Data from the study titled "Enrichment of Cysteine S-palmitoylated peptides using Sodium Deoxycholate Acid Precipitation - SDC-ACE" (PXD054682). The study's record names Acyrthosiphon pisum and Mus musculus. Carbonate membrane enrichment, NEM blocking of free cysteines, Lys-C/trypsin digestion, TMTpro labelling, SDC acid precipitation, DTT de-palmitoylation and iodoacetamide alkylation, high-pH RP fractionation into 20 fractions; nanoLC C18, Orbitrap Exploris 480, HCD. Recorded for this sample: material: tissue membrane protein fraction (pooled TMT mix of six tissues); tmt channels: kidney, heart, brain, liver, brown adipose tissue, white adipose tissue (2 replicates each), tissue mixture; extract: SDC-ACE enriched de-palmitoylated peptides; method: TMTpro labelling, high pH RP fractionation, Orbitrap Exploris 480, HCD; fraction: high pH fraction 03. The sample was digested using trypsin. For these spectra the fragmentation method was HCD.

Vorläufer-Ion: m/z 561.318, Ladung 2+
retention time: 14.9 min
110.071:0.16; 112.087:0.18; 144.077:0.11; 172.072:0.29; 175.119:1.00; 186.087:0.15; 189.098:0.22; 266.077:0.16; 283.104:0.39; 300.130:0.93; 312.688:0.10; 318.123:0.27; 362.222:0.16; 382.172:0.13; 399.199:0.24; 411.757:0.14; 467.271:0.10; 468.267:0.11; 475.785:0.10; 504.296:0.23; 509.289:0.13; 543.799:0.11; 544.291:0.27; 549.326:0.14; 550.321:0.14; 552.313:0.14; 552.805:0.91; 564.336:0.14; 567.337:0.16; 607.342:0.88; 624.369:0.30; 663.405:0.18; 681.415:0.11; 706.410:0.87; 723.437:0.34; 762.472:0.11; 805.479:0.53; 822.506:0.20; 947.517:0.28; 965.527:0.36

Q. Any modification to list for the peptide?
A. No modifications to list.

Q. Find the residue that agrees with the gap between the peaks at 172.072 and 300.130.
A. The match is glutamine (Q): gap 128.058, residue mass 128.059.

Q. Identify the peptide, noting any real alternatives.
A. NGQVVGHVRR
Assignment confidence: high, 99%

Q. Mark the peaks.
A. y1 +R 175.119; y5 624.369; y5^2 312.688; y6 +V 723.437; y6^2 362.222; y7 +V 822.506; y7^2 411.757; y8^2 +Q 475.785; y9^2 +G 504.296; b2 +NG 172.072; b3 +Q 300.130; b4 +V 399.199; b9 947.517; y4-NH3 550.321; y5-NH3 607.342; y6-NH3 706.410; y7-NH3 805.479; y8-NH3^2 467.271; b3-NH3 283.104; b4-NH3 382.172; a2 144.077; parent-H2O^2 552.313; parent-NH3^2 552.805; internal GQ 186.087; immonium H 110.071; immonium R-NH3 112.087

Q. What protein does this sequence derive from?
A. Sarcosine dehydrogenase, mitochondrial (Sardh, Q99LB7, Mus musculus), residues 846 to 855.

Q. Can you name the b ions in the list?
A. b2, b3, b4 and b9.